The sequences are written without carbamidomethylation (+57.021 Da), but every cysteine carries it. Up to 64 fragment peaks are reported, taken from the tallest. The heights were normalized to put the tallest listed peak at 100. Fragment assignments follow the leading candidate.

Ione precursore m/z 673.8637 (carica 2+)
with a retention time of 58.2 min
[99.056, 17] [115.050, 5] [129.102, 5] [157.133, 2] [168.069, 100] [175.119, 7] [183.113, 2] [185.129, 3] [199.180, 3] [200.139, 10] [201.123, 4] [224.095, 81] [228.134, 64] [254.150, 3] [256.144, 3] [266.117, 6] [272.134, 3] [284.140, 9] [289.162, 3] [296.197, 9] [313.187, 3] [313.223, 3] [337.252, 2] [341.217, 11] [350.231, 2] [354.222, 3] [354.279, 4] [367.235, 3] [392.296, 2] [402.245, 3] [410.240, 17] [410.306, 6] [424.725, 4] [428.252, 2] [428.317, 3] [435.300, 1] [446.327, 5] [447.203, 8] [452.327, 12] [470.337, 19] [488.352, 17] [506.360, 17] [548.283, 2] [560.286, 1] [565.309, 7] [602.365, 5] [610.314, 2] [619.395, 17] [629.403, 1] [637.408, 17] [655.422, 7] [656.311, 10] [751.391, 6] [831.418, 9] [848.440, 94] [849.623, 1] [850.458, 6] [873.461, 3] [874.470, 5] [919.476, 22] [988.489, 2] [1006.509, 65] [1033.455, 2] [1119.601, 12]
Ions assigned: {"175.119": "y1 +R", "289.162": "y2 +N", "402.245": "y3 +L", "565.309": "y4 +Y", "751.391": "y5 +W", "848.440": "y6 +P", "424.725": "y6++", "919.476": "y7 +A", "1006.509": "y8 +S", "1119.601": "y9 +L", "115.050": "b1 +[Carbamyl]-A", "228.134": "b2 +L", "341.217": "b3 +L", "428.252": "b4 +S", "272.134": "y2-NH3", "548.283": "y4-NH3", "831.418": "y6-NH3", "410.240": "b4-H2O", "200.139": "a2", "313.223": "a3", "183.113": "int. LS-H2O", "201.123": "int. LS", "256.144": "int. PW-CO", "284.140": "int. PW", "447.203": "int. PWY", "560.286": "int. PWYL"}
Shortlist:
1. [Carbamyl]-ALLSAPWYLNR, probability 85%
Monoisotopic mass: 1345.7143 Da | Mass error: -1.1 ppm | Matched intensity: 48% | Cleavages seen: 10 of 10 | Protein's organism: Mus musculus | Order taken from the database: none

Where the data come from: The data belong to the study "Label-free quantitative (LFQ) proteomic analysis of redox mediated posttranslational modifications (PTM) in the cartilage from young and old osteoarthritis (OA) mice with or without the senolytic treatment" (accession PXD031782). Species sampled: Mus musculus. Digestion was done with trypsin. The measurements were made on Q Exactive HF.